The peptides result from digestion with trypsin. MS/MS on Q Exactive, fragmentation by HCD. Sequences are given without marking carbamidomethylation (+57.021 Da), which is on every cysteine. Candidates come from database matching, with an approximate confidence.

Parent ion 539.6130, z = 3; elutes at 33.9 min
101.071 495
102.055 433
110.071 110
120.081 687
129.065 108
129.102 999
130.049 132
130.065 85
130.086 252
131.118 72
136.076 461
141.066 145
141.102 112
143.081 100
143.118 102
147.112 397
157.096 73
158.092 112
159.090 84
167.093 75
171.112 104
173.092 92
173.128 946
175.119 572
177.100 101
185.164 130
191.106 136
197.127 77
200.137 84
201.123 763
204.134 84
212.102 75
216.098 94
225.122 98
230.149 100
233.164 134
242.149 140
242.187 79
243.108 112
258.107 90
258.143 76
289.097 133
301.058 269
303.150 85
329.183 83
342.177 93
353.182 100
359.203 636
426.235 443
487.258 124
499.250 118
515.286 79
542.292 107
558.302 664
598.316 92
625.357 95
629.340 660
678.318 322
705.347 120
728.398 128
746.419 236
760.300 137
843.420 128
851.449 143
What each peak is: 101.071 (imm Q), 158.092 (y1-NH3), 173.128 (a2), 175.119 (y1), 201.123 (b2), 242.149 (internal VAA), 258.143 (internal TVG), 329.183 (b3), 342.177 (y3-NH3), 359.203 (y3), 487.258 (y4), 499.250 (b5-H2O), 558.302 (y5), 598.316 (b6-H2O), 629.340 (y6), 728.398 (y7), 843.420 (y8)
Top hit: SLQSTVGTDVAAQPSR (99%)
Monoisotopic mass: 1615.8166 Da
Precursor mass error: +0.4 ppm
Intensity explained: 41%
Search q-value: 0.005
Order taken from the database: S1-L2, S4-T8, P14-S15